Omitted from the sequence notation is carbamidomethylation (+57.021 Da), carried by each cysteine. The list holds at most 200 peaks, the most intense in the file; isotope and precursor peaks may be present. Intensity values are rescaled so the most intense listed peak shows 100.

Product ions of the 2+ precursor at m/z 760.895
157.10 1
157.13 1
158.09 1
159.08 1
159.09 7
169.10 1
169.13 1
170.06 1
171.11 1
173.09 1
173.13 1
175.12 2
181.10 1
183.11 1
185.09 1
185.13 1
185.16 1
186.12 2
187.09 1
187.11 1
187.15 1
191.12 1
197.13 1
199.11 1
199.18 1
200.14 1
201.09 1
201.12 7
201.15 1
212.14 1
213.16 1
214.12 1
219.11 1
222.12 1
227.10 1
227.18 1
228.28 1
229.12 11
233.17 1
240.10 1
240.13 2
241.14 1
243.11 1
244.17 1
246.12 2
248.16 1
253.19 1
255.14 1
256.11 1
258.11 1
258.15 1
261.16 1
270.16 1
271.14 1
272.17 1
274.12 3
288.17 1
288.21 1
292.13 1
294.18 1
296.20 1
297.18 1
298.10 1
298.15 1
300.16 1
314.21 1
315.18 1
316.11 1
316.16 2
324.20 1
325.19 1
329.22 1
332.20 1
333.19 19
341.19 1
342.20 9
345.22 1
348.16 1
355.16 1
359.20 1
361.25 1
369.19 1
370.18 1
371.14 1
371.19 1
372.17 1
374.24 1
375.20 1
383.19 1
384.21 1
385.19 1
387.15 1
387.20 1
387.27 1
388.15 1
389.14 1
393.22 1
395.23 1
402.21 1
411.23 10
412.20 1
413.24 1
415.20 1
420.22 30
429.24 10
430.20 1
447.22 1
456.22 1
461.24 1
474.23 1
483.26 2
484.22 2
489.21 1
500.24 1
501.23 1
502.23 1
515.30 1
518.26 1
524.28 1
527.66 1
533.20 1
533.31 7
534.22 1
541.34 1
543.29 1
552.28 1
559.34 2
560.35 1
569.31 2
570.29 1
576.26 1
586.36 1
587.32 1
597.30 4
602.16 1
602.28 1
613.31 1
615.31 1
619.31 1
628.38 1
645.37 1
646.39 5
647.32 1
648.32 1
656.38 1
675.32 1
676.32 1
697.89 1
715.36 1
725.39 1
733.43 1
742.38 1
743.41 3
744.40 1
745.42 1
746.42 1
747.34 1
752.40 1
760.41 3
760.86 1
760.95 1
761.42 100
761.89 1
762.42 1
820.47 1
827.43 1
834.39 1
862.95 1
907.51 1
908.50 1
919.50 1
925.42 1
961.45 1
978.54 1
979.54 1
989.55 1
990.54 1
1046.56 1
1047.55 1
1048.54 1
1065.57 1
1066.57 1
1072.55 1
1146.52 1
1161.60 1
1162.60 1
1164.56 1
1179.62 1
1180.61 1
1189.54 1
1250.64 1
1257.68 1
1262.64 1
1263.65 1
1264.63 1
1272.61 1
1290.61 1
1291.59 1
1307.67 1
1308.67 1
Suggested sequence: NVGANSASSFAQLVR (0.80) / other (0.20)
Precursor neutral mass: 1519.775 Da
Ions assigned:
mz,ion
186.12,a2
175.12,y1
907.51,y8
214.12,b2
1307.67,y13
1047.55,y10-H2O
1179.62,y11
1065.57,y10
1308.67,y13 isotope
456.22,b5
978.54,y9
271.14,b3
1180.61,y11 isotope
1162.60,y11-NH3
1161.60,y11-H2O
820.47,y7
586.36,y5
1066.57,y10 isotope
979.54,y9 isotope
387.27,y3
524.28,y10-H2O^2
1250.64,y12
158.09,y1-NH3

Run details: Origin (species): Bombyx mori. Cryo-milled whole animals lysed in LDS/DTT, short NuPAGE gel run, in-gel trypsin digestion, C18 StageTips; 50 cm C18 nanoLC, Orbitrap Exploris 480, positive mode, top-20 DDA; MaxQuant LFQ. The protein sample was treated with trypsin for digestion. Which instrument and fragmentation? Orbitrap Exploris 480 and HCD.